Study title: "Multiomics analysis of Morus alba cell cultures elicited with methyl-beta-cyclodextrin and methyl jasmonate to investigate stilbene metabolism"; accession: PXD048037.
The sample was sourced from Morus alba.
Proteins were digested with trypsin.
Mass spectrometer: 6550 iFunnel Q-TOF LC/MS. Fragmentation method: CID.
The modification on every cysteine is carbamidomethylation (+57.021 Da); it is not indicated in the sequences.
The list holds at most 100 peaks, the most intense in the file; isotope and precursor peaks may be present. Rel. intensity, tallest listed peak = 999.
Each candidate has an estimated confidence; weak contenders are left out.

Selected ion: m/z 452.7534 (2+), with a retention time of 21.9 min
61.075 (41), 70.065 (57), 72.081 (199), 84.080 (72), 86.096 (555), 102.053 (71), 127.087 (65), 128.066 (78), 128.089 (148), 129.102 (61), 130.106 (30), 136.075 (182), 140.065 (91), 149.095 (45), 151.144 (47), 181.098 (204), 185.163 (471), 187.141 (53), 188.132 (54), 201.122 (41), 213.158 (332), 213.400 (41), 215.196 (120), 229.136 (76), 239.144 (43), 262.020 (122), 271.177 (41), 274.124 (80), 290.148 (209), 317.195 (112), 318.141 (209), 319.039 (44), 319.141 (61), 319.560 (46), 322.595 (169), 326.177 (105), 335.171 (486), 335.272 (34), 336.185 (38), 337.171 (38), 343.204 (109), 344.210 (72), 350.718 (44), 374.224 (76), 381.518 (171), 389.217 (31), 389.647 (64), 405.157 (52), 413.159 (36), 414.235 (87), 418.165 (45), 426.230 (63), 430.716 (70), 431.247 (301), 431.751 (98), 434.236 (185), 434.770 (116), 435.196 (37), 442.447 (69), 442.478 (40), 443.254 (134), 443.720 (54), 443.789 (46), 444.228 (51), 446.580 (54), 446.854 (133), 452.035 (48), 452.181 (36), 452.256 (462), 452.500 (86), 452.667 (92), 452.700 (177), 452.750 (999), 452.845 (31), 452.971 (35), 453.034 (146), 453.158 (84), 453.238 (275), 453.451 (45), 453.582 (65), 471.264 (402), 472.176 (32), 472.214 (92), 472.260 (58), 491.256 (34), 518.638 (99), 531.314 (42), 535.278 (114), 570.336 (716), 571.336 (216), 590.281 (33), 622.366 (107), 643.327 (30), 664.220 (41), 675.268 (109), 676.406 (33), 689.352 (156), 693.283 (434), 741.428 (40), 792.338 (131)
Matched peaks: 452.75 [p(2+)]; 570.34 [y6]; 335.17 [b2]; 471.26 [y5]; 571.34 [y6 M+1]; 318.14 [b2-17]; 72.08 [imm V]; 434.24 [b3]; 136.08 [imm Y]; 343.20 [y3]; 326.18 [y3-17]; 414.24 [y4]; 70.07 [imm P]; 741.43 [y7]; 491.26 [b4]
Match: YK[Carbamyl]VGAPAR, fairly high
Modified residues: carbamylation on K2
Monoisotopic mass: 903.4927 Da
Matched intensity: 32%
Bonds covered: 5 of 7
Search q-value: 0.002
Protein match: 60S acidic ribosomal protein P0 (L484_026391, W9R644)
Residues the ladder does not order: P6-R8